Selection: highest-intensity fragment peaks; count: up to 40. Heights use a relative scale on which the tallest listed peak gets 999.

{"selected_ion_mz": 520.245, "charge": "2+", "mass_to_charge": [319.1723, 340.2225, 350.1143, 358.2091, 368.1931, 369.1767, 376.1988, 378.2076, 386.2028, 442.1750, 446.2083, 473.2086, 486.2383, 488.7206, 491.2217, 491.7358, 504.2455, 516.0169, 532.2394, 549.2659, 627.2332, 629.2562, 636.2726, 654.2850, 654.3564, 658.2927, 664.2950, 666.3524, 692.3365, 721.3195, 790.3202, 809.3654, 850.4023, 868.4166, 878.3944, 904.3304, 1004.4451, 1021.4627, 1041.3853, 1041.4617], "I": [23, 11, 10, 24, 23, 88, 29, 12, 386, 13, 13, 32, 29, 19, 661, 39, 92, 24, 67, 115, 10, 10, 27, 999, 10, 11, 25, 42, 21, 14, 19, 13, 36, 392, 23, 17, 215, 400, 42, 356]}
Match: GNK[+86.0368]YDGSGR
Confidence: 90%
Elemental formula: C42H66N14O17; Monoisotopic mass: 1038.4730 Da; Share of listed intensity explained: 68%; Backbone bonds with an ion: 6 of 8; From protein: Low-density lipoprotein receptor-related protein 2 (Lrp2, A2ARV4); Observed mass: 1038.475 Da
Identified fragments: y3 = 319.1723 | a3 = 358.2091 | b3-H2O = 368.1931 | b3-NH3 = 369.1767 | y4 = 376.1988 | b3 = 386.2028 | y5-H2O = 473.2086 | y5 = 491.2217 | y8++ = 491.7358 | b4-NH3 = 532.2394 | b4 = 549.2659 | y6-H2O = 636.2726 | y6 = 654.2850 | b5 = 664.2950 | b6 = 721.3195 | y7-H2O = 850.4023 | y7 = 868.4166

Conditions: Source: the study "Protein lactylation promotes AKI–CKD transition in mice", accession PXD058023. Source species: Mus musculus. Experimental condition: material: kidney. Digestion was done with trypsin. Instrument = timsTOF Pro. Fragment m/z values are singly charged equivalents where a charge could be assigned, and as recorded otherwise.